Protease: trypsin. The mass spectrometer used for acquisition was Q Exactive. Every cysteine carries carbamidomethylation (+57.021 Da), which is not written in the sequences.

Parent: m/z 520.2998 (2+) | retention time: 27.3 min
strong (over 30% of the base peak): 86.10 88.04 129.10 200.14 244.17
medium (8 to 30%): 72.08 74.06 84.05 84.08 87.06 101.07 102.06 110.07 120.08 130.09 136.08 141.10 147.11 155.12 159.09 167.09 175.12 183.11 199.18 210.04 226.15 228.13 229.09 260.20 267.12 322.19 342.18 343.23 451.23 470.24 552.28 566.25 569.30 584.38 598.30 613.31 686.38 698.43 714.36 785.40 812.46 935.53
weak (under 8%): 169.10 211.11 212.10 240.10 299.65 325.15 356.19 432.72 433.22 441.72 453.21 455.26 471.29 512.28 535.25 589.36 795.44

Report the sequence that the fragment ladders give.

Precursor at m/z 520.2998 and 2+, hence neutral mass 1038.585 Da.

The y ladder begins at 19.018 (water plus a proton) and is read from the C-terminus:
y1 147.11: +128.09 = K
y2 244.17: +97.06 = P
y3 343.23: +99.06 = V
y4 471.29: +128.06 = Q
y5 584.38: +113.09 = L/I
y6 698.43: +114.05 = N
y7 812.46: +114.03 = N
Beyond the last y ion, up to the whole peptide (MH+): 227.13 = perhaps A + R, or L/I + N, or Q + V (order unknown)

For the b series, read from the N-terminus and start from a proton (1.007):
b2 228.13: +227.12 = perhaps A + R, or L/I + N, or Q + V (order unknown)
b3 342.18: +114.05 = N
b5 569.30: +227.12 = perhaps A + R, or L/I + N, or Q + V (order unknown)

Combined: [gap 227.12]NNLQVPK. These steps give only the mass of each gap. Mass does not tell L from I, so L stands for either.

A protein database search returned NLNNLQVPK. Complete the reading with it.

227.12: NL, 227.127 by calculation
Calculated mass 1038.582 Da; observed 1038.585 Da.

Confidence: high
Fragment ions: 147.11 -> y1+, 244.17 -> y2+, 343.23 -> y3+, 471.29 -> y4+, 584.38 -> y5+, 698.43 -> y6+, 812.46 -> y7+, 228.13 -> b2+, 342.18 -> b3+, 569.30 -> b5+, 129.10 -> y1-H2O+, 130.09 -> y1-NH3+, 226.15 -> y2-H2O+, 795.44 -> y7-NH3+, 211.11 -> b2-NH3+, 325.15 -> b3-NH3+, 552.28 -> b5-NH3+, 87.06 -> a1+, 200.14 -> a2+, 229.09 -> internal NN, 356.19 -> internal NLQ, 455.26 -> internal LNNL, 470.24 -> internal NNLQ, 72.08 -> immonium V, 84.05 -> immonium Q-NH3, 84.08 -> immonium K-NH3, 86.10 -> immonium L/I, 101.07 -> immonium Q